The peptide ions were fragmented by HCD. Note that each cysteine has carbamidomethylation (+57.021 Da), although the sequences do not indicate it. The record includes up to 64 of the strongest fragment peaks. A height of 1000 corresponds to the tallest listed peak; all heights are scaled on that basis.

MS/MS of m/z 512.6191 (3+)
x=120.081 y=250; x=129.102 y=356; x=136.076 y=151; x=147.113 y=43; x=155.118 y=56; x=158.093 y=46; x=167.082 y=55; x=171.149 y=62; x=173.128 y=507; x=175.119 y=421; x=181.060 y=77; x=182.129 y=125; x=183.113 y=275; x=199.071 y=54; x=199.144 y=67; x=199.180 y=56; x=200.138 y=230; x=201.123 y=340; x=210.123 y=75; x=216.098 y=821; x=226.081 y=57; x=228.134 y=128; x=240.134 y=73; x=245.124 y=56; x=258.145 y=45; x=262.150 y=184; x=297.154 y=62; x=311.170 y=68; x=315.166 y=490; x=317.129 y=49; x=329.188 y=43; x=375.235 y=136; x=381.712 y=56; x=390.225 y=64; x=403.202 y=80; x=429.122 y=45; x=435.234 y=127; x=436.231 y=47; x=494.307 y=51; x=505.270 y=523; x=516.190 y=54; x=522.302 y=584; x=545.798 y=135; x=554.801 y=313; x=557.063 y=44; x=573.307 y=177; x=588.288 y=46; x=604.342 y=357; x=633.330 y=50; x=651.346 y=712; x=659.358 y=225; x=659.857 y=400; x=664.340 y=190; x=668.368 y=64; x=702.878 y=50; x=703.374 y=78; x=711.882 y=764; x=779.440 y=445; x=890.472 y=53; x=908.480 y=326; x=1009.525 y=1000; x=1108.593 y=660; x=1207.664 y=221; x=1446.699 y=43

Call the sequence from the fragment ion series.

With m/z 512.6191 and charge 3+, the precursor has a neutral mass of 1534.835 Da.

y ions in order from the C-terminus, measured from water plus a proton (19.018):
y1 175.119: +156.101 = R
y2 262.150: +87.031 = S
y3 375.235: +113.085 = L/I
y4 522.302: +147.067 = F
y5 651.346: +129.044 = E
y6 779.440: +128.094 = K
y7 908.480: +129.040 = E
y8 1009.525: +101.045 = T
y9 1108.593: +99.068 = V
y10 1207.664: +99.071 = V
What is left from the last y ion to MH+: 328.18 = a gap, left open

In the b series, reading runs from the N-terminus and begins at a proton (1.007):
b2 201.123: +200.116 = a gap consistent with L/I + S, or T + V
b3 329.188: +128.065 = Q

Result: <200.116>QVVTEKEFLSR, incomplete where a mass is shown. Any L could be I.

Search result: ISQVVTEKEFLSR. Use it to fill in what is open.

200.116 Da is IS, whose residues add up to 200.116.
Its calculated mass is 1534.836 Da, and the precursor gives 1534.835.

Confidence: 0.99
Fragment ions: 120.081 -> immonium F, 158.093 -> y1-NH3, 171.149 -> internal VV-CO, 173.128 -> a2, 175.119 -> y1, 183.113 -> b2-H2O, 199.144 -> internal VV, 200.138 -> internal QV-CO, 201.123 -> b2, 216.098 -> internal SQ, 228.134 -> internal QV, 240.134 -> internal EK-H2O, 245.124 -> y2-NH3, 258.145 -> internal EK, 262.150 -> y2, 297.154 -> internal SQV-H2O, 311.170 -> b3-H2O, 315.166 -> internal SQV, 329.188 -> b3, 375.235 -> y3, 381.712 -> y6-NH3++, 390.225 -> y6++, 505.270 -> y8++, 522.302 -> y4, 545.798 -> y9-H2O++, 554.801 -> y9++, 604.342 -> y10++, 633.330 -> y5-H2O, 651.346 -> y5, 659.358 -> y11-H2O++, 659.857 -> y11-NH3++, 668.368 -> y11++, 702.878 -> y12-H2O++, 703.374 -> y12-NH3++, 711.882 -> y12++, 779.440 -> y6, 890.472 -> y7-H2O, 908.480 -> y7, 1009.525 -> y8, 1108.593 -> y9, 1207.664 -> y10